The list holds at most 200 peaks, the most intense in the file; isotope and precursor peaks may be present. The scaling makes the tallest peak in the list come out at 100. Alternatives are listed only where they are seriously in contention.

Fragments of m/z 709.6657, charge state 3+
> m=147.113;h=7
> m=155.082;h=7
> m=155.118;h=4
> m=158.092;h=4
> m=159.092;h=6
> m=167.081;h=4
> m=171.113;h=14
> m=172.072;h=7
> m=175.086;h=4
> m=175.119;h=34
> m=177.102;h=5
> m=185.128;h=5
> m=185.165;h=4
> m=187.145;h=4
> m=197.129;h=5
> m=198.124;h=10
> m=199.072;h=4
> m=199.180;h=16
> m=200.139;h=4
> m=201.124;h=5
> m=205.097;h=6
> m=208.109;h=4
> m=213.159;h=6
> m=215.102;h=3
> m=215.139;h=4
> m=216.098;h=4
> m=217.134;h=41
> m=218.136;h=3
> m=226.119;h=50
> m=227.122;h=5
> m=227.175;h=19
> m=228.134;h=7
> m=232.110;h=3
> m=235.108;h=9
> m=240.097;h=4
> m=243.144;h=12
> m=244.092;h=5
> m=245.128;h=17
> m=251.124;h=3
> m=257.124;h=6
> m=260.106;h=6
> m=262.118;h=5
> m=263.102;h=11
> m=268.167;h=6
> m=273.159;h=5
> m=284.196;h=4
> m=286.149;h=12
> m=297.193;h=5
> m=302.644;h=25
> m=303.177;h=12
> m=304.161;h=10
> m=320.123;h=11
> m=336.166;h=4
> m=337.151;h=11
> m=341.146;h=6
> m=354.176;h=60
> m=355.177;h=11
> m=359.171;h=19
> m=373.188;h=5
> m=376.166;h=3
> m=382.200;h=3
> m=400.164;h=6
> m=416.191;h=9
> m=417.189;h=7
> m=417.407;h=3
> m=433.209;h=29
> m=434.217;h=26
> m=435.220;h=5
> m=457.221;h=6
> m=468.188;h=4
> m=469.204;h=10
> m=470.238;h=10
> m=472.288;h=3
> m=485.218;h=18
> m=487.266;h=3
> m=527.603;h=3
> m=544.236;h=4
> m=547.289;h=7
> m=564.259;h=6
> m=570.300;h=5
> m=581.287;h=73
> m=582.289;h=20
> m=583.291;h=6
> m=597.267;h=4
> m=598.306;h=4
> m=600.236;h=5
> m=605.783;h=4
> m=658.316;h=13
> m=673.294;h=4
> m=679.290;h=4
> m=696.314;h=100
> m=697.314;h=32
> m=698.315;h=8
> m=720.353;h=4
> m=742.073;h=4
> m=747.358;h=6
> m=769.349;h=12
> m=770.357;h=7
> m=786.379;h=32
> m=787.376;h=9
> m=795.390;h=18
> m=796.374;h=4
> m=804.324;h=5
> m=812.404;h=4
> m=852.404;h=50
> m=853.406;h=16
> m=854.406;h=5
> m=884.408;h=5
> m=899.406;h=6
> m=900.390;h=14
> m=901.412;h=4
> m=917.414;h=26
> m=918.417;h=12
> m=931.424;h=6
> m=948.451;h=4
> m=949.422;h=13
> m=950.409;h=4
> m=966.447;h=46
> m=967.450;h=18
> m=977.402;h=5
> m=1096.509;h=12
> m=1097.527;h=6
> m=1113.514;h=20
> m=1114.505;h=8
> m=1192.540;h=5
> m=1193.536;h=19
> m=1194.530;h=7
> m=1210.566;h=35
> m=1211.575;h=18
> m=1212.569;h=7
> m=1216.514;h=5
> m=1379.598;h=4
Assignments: 158.092 y1-NH3, 171.113 b2, 172.072 int(NG), 175.119 y1, 177.102 int(GF-CO), 198.124 int(PQ-CO), 205.097 int(GF), 215.102 int(VD), 217.134 int(PF-CO), 218.136 int(PF-CO) M+1, 226.119 int(PQ), 227.122 int(PQ) M+1, 232.110 int(QM-CO), 235.108 int(FD-CO), 245.128 int(PF), 257.124 int(QQ), 260.106 int(QM), 262.118 int(FN), 263.102 int(FD), 286.149 y2-NH3, 303.177 y2, 320.123 int(GFD), 341.146 int(DPQ), 354.176 int(PQQ), 355.177 int(PQQ) M+1, 359.171 int(PFN), 376.166 int(MPF), 416.191 int(PFNG), 433.209 b4, 434.217 y3, 435.220 y3 M+1, 469.204 int(DPQQ), 485.218 int(PQQM), 564.259 y4-NH3, 581.287 y4, 582.289 y4 M+1, 583.291 y4 M+2, 605.783 y10^2, 658.316 b6, 679.290 y5-NH3, 696.314 y5, 697.314 y5 M+1, 698.315 y5 M+2, 769.349 b7-NH3, 770.357 b7-NH3 M+1, 786.379 b7, 787.376 b7 M+1, 852.404 y7, 853.406 y7 M+1, 854.406 y7 M+2, 899.406 b8-H2O, 900.390 b8-NH3, 917.414 b8, 918.417 b8 M+1, 949.422 y8-NH3, 966.447 y8, 967.450 y8 M+1, 1113.514 y9, 1193.536 y10-NH3, 1194.530 y10-NH3 M+1, 1210.566 y10, 1211.575 y10 M+1, 1212.569 y10 M+2
Likeliest peptide: IGFDPQQMPFNGVDFMQR, probability 0.99
Calculated mass: 2125.9714 Da
Intensity explained: 73%
Bond coverage: 13 of 17
Protein match: Xaa pro aminopeptidase (EmuJ_000864100, A0A068YFP8)
Location: 113-130
Measured neutral mass: 2125.975 Da
Stretches of unproven order: I1-G2, F3-D4, P5-Q6, G12-V13

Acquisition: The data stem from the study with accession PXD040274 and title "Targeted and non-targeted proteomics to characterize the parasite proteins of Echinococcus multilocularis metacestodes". Sample species: Echinococcus multilocularis. The sample: material: metacestode vesicle tissue; method: nanoLC C18, Q Exactive, data-dependent label-free. The digest was prepared with trypsin. Precursors were fragmented using HCD.